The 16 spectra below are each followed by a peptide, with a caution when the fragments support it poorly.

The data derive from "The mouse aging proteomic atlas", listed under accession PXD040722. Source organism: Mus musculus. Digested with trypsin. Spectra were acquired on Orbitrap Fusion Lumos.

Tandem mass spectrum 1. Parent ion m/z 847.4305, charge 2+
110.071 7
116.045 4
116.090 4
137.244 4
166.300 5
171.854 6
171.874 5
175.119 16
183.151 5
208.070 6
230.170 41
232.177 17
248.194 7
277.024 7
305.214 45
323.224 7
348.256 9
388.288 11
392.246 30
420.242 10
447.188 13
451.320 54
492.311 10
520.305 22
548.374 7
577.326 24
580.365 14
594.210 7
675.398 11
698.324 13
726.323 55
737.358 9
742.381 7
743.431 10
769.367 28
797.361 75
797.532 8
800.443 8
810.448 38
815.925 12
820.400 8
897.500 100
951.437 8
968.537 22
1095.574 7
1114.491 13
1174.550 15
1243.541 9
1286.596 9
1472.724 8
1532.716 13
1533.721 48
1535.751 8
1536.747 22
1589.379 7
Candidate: [+304.2071]-SQGC[+45.9877]APGYEK[+304.2071], high
Explained peaks:
m/z 451.320: y1
m/z 580.365: y2
m/z 743.431: y3
m/z 800.443: y4
m/z 897.500: y5
m/z 968.537: y6
m/z 1174.550: y8
m/z 392.246: b1
m/z 520.305: b2
m/z 577.326: b3
m/z 726.323: b4
m/z 797.361: b5
m/z 951.437: b7
m/z 1114.491: b8
m/z 1243.541: b9
m/z 492.311: a2
m/z 698.324: a4
m/z 769.367: a5
m/z 447.188: int PGYE
m/z 305.214: whole tag

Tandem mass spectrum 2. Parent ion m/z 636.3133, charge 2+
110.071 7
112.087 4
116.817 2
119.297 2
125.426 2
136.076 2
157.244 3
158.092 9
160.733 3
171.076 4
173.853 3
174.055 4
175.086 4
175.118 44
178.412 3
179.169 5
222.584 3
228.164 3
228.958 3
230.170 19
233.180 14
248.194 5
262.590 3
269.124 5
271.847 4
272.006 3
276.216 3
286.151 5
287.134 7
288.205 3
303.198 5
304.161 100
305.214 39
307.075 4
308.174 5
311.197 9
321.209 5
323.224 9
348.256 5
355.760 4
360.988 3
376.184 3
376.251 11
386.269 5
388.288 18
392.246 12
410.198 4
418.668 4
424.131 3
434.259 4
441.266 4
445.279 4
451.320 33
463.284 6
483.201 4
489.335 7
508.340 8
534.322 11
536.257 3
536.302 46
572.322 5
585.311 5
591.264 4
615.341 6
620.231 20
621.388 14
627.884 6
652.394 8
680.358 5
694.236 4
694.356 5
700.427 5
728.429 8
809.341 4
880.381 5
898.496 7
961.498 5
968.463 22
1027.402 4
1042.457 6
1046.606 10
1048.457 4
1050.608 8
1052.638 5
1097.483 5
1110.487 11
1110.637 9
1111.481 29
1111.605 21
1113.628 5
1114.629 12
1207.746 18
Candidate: [+304.2071]-SAATW[+31.9898]DER, high
PTMs: a TMTpro tag on the N-terminus and dioxidation on W5
Residues the ladder does not order: T4-D6
Explained peaks:
m/z 175.118: y1
m/z 304.161: y2
m/z 809.341: y6
m/z 880.381: y7
m/z 392.246: b1
m/z 463.284: b2
m/z 534.322: b3
m/z 968.463: b6
m/z 158.092: y1-NH3
m/z 286.151: y2-H2O
m/z 287.134: y2-NH3
m/z 620.231: y4-NH3
m/z 112.087: imm. R-NH3
m/z 305.214: whole tag

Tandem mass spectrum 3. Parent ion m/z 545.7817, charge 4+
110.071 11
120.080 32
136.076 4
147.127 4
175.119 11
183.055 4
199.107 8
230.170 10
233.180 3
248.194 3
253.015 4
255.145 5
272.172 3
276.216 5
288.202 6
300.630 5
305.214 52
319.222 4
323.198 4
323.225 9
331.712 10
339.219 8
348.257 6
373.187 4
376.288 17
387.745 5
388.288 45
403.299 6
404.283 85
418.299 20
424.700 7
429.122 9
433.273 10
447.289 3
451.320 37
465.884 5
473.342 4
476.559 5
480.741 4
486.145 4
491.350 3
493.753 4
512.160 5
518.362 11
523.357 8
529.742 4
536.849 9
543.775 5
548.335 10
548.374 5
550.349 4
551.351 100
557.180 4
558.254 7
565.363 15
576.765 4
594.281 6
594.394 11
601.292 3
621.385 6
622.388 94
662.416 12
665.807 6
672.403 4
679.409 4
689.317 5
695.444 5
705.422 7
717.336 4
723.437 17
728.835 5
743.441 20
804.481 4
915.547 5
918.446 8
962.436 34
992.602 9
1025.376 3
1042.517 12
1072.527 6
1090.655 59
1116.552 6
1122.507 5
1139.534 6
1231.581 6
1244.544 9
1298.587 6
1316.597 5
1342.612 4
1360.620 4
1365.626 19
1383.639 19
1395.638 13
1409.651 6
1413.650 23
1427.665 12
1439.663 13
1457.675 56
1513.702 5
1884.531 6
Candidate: [+304.2071]-VFATPEDTEVSPNK[+304.2071] + a calcium ion in place of two protons (+37.947 Da) (site open), high
Explained peaks:
m/z 451.320: y1
m/z 565.363: y2
m/z 662.416: y3
m/z 331.712: y3^2
m/z 1116.552: y7
m/z 1231.581: y8
m/z 1360.620: y9
m/z 1457.675: y10
m/z 404.283: b1
m/z 551.351: b2
m/z 622.388: b3
m/z 723.437: b4
m/z 548.335: y2-NH3
m/z 323.198: y3-NH3^2
m/z 1342.612: y9-H2O
m/z 1439.663: y10-H2O
m/z 705.422: b4-H2O
m/z 1413.650: b10-H2O
m/z 376.288: a1
m/z 523.357: a2
m/z 594.394: a3
m/z 695.444: a4
m/z 199.107: int TP
m/z 120.080: imm. F
m/z 305.214: whole tag

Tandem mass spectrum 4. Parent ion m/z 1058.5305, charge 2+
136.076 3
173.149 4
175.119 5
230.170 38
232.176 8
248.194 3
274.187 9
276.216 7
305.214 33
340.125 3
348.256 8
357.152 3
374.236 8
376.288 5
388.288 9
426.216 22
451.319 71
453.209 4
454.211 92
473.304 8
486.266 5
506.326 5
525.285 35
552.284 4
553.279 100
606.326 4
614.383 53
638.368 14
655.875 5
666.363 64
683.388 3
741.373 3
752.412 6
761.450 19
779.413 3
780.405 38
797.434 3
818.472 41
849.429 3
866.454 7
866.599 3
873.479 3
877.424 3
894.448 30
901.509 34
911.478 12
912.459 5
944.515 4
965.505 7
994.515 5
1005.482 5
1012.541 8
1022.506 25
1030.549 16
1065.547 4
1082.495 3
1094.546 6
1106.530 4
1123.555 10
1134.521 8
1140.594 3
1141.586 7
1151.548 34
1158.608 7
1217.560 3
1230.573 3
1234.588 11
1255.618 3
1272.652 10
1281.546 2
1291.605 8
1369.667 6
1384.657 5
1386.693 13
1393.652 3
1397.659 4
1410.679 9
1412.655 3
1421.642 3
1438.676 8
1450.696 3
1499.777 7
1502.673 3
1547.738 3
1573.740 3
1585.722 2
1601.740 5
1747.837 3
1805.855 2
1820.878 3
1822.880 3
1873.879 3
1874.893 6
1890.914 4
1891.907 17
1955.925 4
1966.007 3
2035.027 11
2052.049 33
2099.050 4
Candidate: [+304.2071]-C[+45.9877]VINNQEM[+15.9949]GFYK[+304.2071], high
Explained peaks:
m/z 451.319: y1
m/z 614.383: y2
m/z 761.450: y3
m/z 818.472: y4
m/z 965.505: y5
m/z 1094.546: y6
m/z 1450.696: y9
m/z 454.211: b1
m/z 553.279: b2
m/z 666.363: b3
m/z 780.405: b4
m/z 894.448: b5
m/z 1022.506: b6
m/z 1151.548: b7
m/z 1502.673: b10
m/z 901.509: y5-CH4SO
m/z 1030.549: y6-CH4SO
m/z 1158.608: y7-CH4SO
m/z 1272.652: y8-CH4SO
m/z 1386.693: y9-CH4SO
m/z 1499.777: y10-CH4SO
m/z 877.424: b5-NH3
m/z 1005.482: b6-NH3
m/z 1134.521: b7-NH3
m/z 1234.588: b8-CH4SO
m/z 1291.605: b9-CH4SO
m/z 1438.676: b10-CH4SO
m/z 1601.740: b11-CH4SO
m/z 426.216: a1
m/z 525.285: a2
m/z 638.368: a3
m/z 752.412: a4
m/z 866.454: a5
m/z 994.515: a6
m/z 1123.555: a7
m/z 357.152: int NNQ
m/z 136.076: imm. Y
m/z 305.214: whole tag

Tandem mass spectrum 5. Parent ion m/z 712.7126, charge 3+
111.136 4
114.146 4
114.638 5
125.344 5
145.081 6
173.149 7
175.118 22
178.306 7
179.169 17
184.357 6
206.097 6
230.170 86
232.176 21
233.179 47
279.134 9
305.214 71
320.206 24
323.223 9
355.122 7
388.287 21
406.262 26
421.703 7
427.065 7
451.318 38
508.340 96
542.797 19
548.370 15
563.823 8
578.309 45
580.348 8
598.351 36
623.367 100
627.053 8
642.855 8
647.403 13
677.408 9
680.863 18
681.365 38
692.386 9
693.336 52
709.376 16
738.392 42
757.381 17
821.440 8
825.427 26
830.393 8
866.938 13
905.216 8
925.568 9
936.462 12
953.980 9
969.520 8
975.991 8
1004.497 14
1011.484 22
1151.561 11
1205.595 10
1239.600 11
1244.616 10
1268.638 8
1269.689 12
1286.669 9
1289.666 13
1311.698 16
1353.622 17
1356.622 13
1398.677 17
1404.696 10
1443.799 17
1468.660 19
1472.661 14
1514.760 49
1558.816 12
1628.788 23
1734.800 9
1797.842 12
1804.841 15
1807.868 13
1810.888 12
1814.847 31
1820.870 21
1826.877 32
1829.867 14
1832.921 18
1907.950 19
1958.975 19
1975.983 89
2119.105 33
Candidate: [+304.2071]-TGDDK[+304.2071]GESN[+0.9840]DGK[+304.2071], very high
PTMs: a TMTpro tag on the N-terminus, a TMTpro tag on K5, deamidation on N9 and a TMTpro tag on K12
Residues the ladder does not order: G2-D3, G6-E7
Explained peaks:
m/z 451.318: y1
m/z 508.340: y2
m/z 623.367: y3
m/z 738.392: y4
m/z 825.427: y5
m/z 1011.484: y7
m/z 1443.799: y8
m/z 1558.816: y9
m/z 406.262: b1
m/z 578.309: b3
m/z 693.336: b4
m/z 1311.698: b7
m/z 757.381: b9^2
m/z 1628.788: b10
m/z 936.462: y6-H2O
m/z 305.214: whole tag

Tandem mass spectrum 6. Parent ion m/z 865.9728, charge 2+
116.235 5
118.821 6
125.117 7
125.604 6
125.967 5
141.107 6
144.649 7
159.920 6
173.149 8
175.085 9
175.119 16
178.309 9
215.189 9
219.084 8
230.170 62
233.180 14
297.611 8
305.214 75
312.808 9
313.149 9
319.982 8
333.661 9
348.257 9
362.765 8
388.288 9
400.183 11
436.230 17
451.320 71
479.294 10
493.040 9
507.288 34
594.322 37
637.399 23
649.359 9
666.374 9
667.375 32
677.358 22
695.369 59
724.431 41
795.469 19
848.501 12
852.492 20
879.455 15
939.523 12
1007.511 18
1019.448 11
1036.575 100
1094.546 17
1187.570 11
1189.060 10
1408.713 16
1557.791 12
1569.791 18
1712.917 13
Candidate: [+304.2071]-W[+15.9949]STPSGASWK[+304.2071], high
PTMs: a TMTpro tag on the N-terminus, oxidation on W1 and a TMTpro tag on K10
Residues the ladder does not order: none
Explained peaks:
m/z 451.320: y1
m/z 637.399: y2
m/z 724.431: y3
m/z 795.469: y4
m/z 852.492: y5
m/z 939.523: y6
m/z 1036.575: y7
m/z 507.288: b1
m/z 594.322: b2
m/z 695.369: b3
m/z 879.455: b5
m/z 1007.511: b7
m/z 1094.546: b8
m/z 677.358: b3-H2O
m/z 479.294: a1
m/z 667.375: a3
m/z 313.149: int PSGA
m/z 400.183: int PSGAS
m/z 305.214: whole tag

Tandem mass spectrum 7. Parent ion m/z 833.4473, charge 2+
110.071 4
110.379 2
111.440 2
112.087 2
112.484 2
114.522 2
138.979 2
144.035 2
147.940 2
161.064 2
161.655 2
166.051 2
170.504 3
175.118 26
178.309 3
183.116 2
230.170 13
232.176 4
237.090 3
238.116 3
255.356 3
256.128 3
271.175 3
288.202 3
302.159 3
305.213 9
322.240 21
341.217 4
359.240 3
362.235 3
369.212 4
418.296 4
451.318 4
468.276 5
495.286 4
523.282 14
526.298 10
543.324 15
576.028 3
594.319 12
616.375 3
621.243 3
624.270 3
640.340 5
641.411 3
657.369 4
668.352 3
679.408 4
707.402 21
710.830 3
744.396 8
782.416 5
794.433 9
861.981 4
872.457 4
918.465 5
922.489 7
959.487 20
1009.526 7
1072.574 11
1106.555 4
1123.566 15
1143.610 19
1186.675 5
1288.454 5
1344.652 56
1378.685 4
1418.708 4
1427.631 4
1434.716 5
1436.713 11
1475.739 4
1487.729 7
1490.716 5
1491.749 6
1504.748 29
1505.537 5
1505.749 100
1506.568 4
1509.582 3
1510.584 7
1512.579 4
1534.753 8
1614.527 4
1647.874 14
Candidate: [+304.2071]-W[+31.9898]ALSQSNPSALR, high
PTMs: a TMTpro tag on the N-terminus and dioxidation on W1
Residues the ladder does not order: P8-S9
Explained peaks:
m/z 175.118: y1
m/z 288.202: y2
m/z 359.240: y3
m/z 543.324: y5
m/z 657.369: y6
m/z 744.396: y7
m/z 872.457: y8
m/z 959.487: y9
m/z 1072.574: y10
m/z 1143.610: y11
m/z 523.282: b1
m/z 594.319: b2
m/z 707.402: b3
m/z 794.433: b4
m/z 922.489: b5
m/z 1009.526: b6
m/z 1123.566: b7
m/z 1378.685: b10
m/z 271.175: y2-NH3
m/z 526.298: y5-NH3
m/z 640.340: y6-NH3
m/z 495.286: a1
m/z 679.408: a3
m/z 238.116: int PSA-H2O
m/z 256.128: int PSA
m/z 369.212: int PSAL
m/z 112.087: imm. R-NH3
m/z 305.213: whole tag

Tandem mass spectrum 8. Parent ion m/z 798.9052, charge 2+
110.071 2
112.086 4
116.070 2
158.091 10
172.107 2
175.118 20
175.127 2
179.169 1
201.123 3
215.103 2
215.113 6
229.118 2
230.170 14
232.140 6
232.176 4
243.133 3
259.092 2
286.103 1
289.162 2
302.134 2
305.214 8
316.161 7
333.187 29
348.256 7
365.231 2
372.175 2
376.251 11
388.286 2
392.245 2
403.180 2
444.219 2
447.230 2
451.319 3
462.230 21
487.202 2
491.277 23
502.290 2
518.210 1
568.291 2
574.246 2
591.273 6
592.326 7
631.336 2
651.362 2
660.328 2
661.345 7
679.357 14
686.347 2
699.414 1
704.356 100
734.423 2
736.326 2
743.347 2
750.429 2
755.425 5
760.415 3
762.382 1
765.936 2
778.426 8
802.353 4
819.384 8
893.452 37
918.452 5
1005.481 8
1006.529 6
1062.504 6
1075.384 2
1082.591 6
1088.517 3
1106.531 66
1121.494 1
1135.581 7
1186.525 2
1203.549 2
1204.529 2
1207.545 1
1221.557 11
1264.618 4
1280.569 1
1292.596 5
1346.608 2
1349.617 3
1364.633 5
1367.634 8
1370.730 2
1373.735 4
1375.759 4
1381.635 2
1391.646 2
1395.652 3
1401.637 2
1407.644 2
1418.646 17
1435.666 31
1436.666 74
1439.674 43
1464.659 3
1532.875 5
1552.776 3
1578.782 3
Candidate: [+304.2071]-ADTSVDLEETGR, very high
PTMs: a TMTpro tag on the N-terminus
Specificity: one end was not made by the enzyme
Residues the ladder does not order: none
Explained peaks:
m/z 175.118: y1
m/z 232.140: y2
m/z 333.187: y3
m/z 462.230: y4
m/z 591.273: y5
m/z 704.356: y6
m/z 819.384: y7
m/z 918.452: y8
m/z 1005.481: y9
m/z 1106.531: y10
m/z 1221.557: y11
m/z 376.251: b1
m/z 491.277: b2
m/z 592.326: b3
m/z 679.357: b4
m/z 778.426: b5
m/z 893.452: b6
m/z 1006.529: b7
m/z 1135.581: b8
m/z 1264.618: b9
m/z 158.091: y1-NH3
m/z 215.113: y2-NH3
m/z 316.161: y3-NH3
m/z 444.219: y4-H2O
m/z 574.246: y5-NH3
m/z 686.347: y6-H2O
m/z 802.353: y7-NH3
m/z 1088.517: y10-H2O
m/z 1203.549: y11-H2O
m/z 1204.529: y11-NH3
m/z 661.345: b4-H2O
m/z 760.415: b5-H2O
m/z 348.256: a1
m/z 651.362: a4
m/z 750.429: a5
m/z 201.123: int DL-CO
m/z 215.103: int VD
m/z 229.118: int DL
m/z 243.133: int LE
m/z 259.092: int EE
m/z 302.134: int SVD
m/z 372.175: int LEE
m/z 403.180: int DTSV
m/z 487.202: int DLEE
m/z 112.086: imm. R-NH3
m/z 305.214: whole tag

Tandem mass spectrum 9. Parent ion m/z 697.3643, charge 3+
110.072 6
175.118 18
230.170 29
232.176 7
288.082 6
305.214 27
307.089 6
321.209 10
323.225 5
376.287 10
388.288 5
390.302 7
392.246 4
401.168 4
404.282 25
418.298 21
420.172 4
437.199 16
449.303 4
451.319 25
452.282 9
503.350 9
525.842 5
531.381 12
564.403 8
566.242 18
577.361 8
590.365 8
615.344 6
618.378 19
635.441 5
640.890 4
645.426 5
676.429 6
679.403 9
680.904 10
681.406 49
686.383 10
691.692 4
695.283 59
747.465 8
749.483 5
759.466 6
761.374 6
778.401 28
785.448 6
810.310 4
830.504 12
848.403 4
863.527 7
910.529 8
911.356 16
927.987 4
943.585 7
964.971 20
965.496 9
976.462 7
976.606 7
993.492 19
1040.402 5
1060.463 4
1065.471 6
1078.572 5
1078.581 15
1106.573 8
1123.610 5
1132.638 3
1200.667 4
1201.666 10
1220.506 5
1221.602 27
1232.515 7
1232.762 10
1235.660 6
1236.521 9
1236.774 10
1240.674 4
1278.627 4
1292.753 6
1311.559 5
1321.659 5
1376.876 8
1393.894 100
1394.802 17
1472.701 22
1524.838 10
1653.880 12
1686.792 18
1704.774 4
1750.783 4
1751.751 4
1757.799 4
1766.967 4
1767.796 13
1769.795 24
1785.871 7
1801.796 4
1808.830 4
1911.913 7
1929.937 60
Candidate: [+304.2071]-VVDK[+304.2071]ETDEELC[+45.9877]R, high
Explained peaks:
m/z 175.118: y1
m/z 437.199: y3
m/z 566.242: y4
m/z 695.283: y5
m/z 810.310: y6
m/z 911.356: y7
m/z 1040.402: y8
m/z 1472.701: y9
m/z 1686.792: y11
m/z 404.282: b1
m/z 503.350: b2
m/z 618.378: b3
m/z 525.842: b4^2
m/z 590.365: b5^2
m/z 640.890: b6^2
m/z 1524.838: b8
m/z 1653.880: b9
m/z 1766.967: b10
m/z 307.089: y2-NH3
m/z 420.172: y3-NH3
m/z 376.287: a1
m/z 691.692: precursor-NH3^3
m/z 305.214: whole tag

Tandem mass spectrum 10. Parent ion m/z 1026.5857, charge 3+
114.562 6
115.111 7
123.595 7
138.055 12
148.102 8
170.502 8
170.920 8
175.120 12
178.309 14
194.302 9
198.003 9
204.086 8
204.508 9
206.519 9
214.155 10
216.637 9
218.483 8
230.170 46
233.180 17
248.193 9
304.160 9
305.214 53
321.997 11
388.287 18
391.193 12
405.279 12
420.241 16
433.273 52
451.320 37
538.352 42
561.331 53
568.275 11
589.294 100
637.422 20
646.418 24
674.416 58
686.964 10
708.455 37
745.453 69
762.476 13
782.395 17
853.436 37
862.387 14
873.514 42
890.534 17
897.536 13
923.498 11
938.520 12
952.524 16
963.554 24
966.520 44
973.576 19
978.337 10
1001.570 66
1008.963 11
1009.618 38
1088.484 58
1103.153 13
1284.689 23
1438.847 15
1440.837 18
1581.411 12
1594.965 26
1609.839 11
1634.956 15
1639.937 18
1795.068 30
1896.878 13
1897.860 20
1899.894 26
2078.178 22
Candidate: [+304.2071]-QQLAQQPAN[+0.9840]GAAPLK[+304.2071]EDAVSK[+304.2071], high
PTMs: a TMTpro tag on the N-terminus, deamidation on N9, a TMTpro tag on K15 and a TMTpro tag on K21
Residues the ladder does not order: P7-N9, G10-A12, P13-K15, E16-D17
Explained peaks:
m/z 451.320: y1
m/z 538.352: y2
m/z 637.422: y3
m/z 708.455: y4
m/z 952.524: y6
m/z 1594.965: y9
m/z 897.536: y12^2
m/z 433.273: b1
m/z 561.331: b2
m/z 674.416: b3
m/z 745.453: b4
m/z 873.514: b5
m/z 1001.570: b6
m/z 1284.689: b9
m/z 405.279: a1
m/z 646.418: a3
m/z 973.576: a6
m/z 305.214: whole tag

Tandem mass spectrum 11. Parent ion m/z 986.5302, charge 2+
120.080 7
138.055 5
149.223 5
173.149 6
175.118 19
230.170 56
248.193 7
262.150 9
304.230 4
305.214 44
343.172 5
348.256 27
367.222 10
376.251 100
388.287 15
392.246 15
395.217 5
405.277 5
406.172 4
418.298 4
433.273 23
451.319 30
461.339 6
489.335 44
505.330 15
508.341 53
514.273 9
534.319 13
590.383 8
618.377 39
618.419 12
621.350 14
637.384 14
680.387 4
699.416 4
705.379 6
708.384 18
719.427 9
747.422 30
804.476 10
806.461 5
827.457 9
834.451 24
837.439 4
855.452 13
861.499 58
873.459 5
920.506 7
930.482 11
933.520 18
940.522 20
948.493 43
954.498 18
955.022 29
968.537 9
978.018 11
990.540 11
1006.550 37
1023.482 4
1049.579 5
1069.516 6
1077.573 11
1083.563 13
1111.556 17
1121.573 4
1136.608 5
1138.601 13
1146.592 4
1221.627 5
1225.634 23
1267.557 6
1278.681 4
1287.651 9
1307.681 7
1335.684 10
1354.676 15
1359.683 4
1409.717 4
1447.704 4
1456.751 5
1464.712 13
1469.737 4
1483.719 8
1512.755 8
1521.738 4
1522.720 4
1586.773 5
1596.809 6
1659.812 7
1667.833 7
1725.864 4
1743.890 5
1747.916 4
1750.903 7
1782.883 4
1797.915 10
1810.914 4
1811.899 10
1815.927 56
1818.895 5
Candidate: [+304.2071]-ALEESNYE[-18.0106]LEGK[+304.2071], high
PTMs: a TMTpro tag on the N-terminus, dehydration on E8 and a TMTpro tag on K12
Residues the ladder does not order: E8-L9
Explained peaks:
m/z 451.319: y1
m/z 508.341: y2
m/z 637.384: y3
m/z 861.499: y5
m/z 1138.601: y7
m/z 1225.634: y8
m/z 1354.676: y9
m/z 1483.719: y10
m/z 1596.809: y11
m/z 376.251: b1
m/z 489.335: b2
m/z 618.377: b3
m/z 747.422: b4
m/z 834.451: b5
m/z 948.493: b6
m/z 1111.556: b7
m/z 1335.684: b9
m/z 1464.712: b10
m/z 1521.738: b11
m/z 1006.550: y6-H2O
m/z 1121.573: y7-NH3
m/z 930.482: b6-H2O
m/z 348.256: a1
m/z 461.339: a2
m/z 590.383: a3
m/z 719.427: a4
m/z 806.461: a5
m/z 1083.563: a7
m/z 1307.681: a9
m/z 978.018: precursor-NH3^2
m/z 305.214: whole tag

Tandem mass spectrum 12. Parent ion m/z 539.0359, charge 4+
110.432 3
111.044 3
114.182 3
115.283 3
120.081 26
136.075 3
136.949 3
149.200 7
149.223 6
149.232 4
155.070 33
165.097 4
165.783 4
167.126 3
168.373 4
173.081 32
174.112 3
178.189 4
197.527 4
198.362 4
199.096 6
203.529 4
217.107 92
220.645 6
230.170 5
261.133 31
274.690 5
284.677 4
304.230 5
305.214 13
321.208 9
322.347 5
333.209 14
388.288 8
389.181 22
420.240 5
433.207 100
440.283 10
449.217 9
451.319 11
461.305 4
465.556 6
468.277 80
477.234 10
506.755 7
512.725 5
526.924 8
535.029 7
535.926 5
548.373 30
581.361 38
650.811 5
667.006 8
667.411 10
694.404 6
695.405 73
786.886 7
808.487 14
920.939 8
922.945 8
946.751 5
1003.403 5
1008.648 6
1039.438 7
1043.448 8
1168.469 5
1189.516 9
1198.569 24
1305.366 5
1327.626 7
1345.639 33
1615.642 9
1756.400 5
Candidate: [+304.2071]-YLNIFGESQPNPK[+304.2071] with a calcium ion in place of two protons (+37.947 Da); the site is not settled, high
Explained peaks:
m/z 451.319: y1
m/z 548.373: y2
m/z 274.690: y2^2
m/z 1198.569: y8
m/z 1345.639: y9
m/z 786.886: y11^2
m/z 468.277: b1
m/z 581.361: b2
m/z 695.405: b3
m/z 808.487: b4
m/z 1327.626: y9-H2O
m/z 440.283: a1
m/z 667.411: a3
m/z 120.081: imm. F
m/z 136.075: imm. Y
m/z 305.214: whole tag

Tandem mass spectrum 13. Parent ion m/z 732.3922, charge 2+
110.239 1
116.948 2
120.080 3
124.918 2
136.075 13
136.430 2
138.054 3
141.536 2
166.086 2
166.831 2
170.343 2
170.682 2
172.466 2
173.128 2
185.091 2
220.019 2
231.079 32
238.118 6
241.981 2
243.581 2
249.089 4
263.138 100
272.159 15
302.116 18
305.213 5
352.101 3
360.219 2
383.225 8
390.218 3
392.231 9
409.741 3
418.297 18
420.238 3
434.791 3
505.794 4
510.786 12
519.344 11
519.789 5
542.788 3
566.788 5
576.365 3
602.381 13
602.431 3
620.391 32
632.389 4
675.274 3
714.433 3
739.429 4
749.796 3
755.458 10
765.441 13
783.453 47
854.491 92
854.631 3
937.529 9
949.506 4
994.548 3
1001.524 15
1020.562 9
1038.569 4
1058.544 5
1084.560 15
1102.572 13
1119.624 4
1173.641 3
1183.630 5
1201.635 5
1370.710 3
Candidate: [+304.2071]-LTTYAM[+15.9949]TVPF, very high
PTMs: a TMTpro tag on the N-terminus and oxidation on M6
Specificity: one end was not made by the enzyme
Residues the ladder does not order: none
Explained peaks:
m/z 166.086: y1
m/z 263.138: y2
m/z 418.297: b1
m/z 519.344: b2
m/z 620.391: b3
m/z 783.453: b4
m/z 854.491: b5
m/z 1001.524: b6
m/z 1102.572: b7
m/z 1201.635: b8
m/z 602.381: b3-H2O
m/z 765.441: b4-H2O
m/z 937.529: b6-CH4SO
m/z 1038.569: b7-CH4SO
m/z 1084.560: b7-H2O
m/z 1183.630: b8-H2O
m/z 755.458: a4
m/z 1173.641: a8
m/z 231.079: int M[+15.9949]T-H2O
m/z 249.089: int M[+15.9949]T
m/z 120.080: imm. F
m/z 136.075: imm. Y
m/z 305.213: whole tag

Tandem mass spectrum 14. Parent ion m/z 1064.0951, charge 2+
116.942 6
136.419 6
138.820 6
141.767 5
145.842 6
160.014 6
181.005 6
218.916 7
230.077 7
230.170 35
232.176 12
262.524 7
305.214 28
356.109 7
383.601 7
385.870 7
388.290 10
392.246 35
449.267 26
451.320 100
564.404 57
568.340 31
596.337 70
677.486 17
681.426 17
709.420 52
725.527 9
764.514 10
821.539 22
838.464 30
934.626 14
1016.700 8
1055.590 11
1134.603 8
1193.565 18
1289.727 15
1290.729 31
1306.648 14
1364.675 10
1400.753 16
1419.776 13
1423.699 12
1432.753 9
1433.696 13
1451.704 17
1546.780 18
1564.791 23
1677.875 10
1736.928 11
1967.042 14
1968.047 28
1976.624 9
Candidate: [+304.2071]-SGFIEED[-18.0106]ELGSILK[+304.2071], low or [+304.2071]-SGFIEE[-18.0106]DELGSILK[+304.2071], very low or [+304.2071]-SGFIEEDE[-18.0106]LGSILK[+304.2071], very low
Too few site-determining ions to place the modification firmly.
Explained peaks under the best match:
m/z 451.320: y1
m/z 564.404: y2
m/z 677.486: y3
m/z 764.514: y4
m/z 821.539: y5
m/z 934.626: y6
m/z 1289.727: y9
m/z 392.246: b1
m/z 449.267: b2
m/z 596.337: b3
m/z 709.420: b4
m/z 838.464: b5
m/z 1193.565: b8
m/z 1306.648: b9
m/z 1400.753: y10-H2O
m/z 568.340: a3
m/z 681.426: a4
m/z 1055.590: precursor-NH3^2
m/z 356.109: int EED[-18.0106]
m/z 305.214: whole tag

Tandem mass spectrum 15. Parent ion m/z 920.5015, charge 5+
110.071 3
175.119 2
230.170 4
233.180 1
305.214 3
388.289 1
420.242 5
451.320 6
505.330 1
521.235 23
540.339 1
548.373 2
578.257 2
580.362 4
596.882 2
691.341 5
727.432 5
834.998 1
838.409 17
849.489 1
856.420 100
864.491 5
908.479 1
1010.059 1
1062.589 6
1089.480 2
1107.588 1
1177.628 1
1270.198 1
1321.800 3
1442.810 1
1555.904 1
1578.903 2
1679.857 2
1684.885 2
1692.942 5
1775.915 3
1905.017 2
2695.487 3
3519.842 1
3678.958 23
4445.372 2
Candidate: [+304.2071]-DINK[+304.2071]LEEQNPDIVSEK[+304.2071]QPTTEVDPTHFEK[+304.2071] isolated at M+1, high
PTMs: a TMTpro tag on the N-terminus, a TMTpro tag on K4, a TMTpro tag on K16 and a TMTpro tag on K29
Residues the ladder does not order: I2-K4, E7-Q8, P10-D11, I12-V22, P24-T25
Explained peaks:
m/z 451.320: y1
m/z 580.362: y2
m/z 727.432: y3
m/z 864.491: y4
m/z 1062.589: y6
m/z 1177.628: y7
m/z 420.242: b1
m/z 540.339: b4^2
m/z 596.882: b5^2
m/z 1321.800: b6
m/z 1578.903: b8
m/z 1692.942: b9
m/z 1905.017: b11
m/z 505.330: a2
m/z 110.071: imm. H
m/z 305.214: whole tag

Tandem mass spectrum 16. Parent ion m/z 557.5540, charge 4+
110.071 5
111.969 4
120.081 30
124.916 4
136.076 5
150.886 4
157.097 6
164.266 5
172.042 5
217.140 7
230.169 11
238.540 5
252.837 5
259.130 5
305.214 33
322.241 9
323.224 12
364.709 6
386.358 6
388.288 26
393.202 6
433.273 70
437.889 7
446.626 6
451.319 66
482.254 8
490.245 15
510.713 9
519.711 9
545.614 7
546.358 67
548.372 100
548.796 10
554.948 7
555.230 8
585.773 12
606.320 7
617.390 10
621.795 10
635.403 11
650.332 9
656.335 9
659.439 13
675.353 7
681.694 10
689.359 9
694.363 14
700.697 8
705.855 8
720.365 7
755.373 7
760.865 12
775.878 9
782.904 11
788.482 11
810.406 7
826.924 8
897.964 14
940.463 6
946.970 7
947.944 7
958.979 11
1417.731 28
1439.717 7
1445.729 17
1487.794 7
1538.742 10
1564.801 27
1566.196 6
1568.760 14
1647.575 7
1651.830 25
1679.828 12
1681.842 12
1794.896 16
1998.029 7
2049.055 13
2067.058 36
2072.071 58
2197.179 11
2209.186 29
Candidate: no reliable match